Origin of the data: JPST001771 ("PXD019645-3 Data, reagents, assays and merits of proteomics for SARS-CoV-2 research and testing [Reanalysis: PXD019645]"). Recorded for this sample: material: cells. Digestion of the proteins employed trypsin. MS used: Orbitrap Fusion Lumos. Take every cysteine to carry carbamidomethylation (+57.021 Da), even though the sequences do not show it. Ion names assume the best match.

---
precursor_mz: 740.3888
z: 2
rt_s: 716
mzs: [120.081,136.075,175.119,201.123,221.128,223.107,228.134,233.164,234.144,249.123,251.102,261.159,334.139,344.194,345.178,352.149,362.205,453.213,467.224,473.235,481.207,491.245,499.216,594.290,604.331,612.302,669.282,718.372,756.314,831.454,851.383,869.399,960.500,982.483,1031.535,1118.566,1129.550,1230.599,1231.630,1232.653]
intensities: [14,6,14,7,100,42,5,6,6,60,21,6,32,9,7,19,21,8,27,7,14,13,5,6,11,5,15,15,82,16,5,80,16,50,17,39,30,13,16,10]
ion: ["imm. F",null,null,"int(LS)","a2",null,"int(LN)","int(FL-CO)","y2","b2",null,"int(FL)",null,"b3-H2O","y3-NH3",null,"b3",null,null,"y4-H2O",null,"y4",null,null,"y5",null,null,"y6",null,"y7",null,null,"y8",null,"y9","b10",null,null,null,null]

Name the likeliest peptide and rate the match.
1. TFLSAELNLEQSK, 0.99

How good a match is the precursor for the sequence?
Calc. m/z 740.3881, error +0.9 ppm.

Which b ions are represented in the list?
b2, b3 and b10.